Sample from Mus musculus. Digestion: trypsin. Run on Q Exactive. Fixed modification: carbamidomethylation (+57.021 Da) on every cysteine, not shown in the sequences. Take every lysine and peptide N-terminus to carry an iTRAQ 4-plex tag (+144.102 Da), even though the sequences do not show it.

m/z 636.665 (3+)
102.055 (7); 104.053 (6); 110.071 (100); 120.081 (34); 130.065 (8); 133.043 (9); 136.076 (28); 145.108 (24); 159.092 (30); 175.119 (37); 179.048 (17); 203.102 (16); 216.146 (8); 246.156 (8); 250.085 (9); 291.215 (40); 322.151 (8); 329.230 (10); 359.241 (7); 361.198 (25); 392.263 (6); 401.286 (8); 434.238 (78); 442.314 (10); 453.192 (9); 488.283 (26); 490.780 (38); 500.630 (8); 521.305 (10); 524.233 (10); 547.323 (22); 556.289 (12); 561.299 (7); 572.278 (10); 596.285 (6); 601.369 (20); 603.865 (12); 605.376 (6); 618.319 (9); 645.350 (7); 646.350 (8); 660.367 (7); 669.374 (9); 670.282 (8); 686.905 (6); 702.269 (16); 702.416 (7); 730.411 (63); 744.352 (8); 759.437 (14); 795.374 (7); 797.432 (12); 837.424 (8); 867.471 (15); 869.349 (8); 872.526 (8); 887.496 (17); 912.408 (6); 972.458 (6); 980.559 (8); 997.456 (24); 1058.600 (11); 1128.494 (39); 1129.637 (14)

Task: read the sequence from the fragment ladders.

The precursor, m/z 636.665 with charge state 3+, has neutral mass 1906.973 Da.

y ladder from the C-terminus, baseline water + proton = 19.018:
y1 179.048: +160.030 = C(+57.02)
y2 250.085: +71.037 = A
y? 702.269: +452.184 = a stretch of undetermined residues
MH+ exceeds the last y ion by 1205.71, corresponding to a stretch of undetermined residues

b series, N-terminal end first, starting from the mass of a proton (1.007):
b1 246.156: +245.149 = T with the terminal +144.10
b2 359.241: +113.085 = L/I
b3 488.283: +129.042 = E
b4 601.369: +113.086 = L/I
b5 730.411: +129.042 = E
b6 867.471: +137.060 = H
b7 980.559: +113.088 = L/I

b 980.559 plus y 702.269 differs from the neutral mass plus two protons by 226.16 = perhaps L/I + L/I

Together the steps give TLELEHL<226.16><452.184>AC, with each open stretch written as its mass. Leu and Ile weigh the same, so both are written L.

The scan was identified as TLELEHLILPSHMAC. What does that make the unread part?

226.16 = IL (calculated 226.168)
452.184 = PSHM (calculated 452.184)
Its calculated mass is 1906.977 Da, and the precursor gives 1906.973.

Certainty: 99%
Identified fragments:
| m/z | ion |
|---|---|
| 110.071 | imm(H) |
| 434.238 | b6++ |
| 730.411 | b5 |
| 490.780 | b7++ |
| 488.283 | b3 |
| 145.108 | tag ion |
| 547.323 | b8++ |
| 601.369 | b4 |
| 179.048 | y1 |
| 702.269 | y6 |
| 867.471 | b6 |
| 603.865 | b9++ |
| 133.043 | imm(C(cam)) |
| 250.085 | y2 |
| 453.192 | int(PSHM) |
| 980.559 | b7 |
| 322.151 | int(PSH) |
| 246.156 | b1 |
| 102.055 | imm(E) |
| 359.241 | b2 |
| 702.416 | a5 |
| 104.053 | imm(M) |
| 686.905 | b11-H2O++ |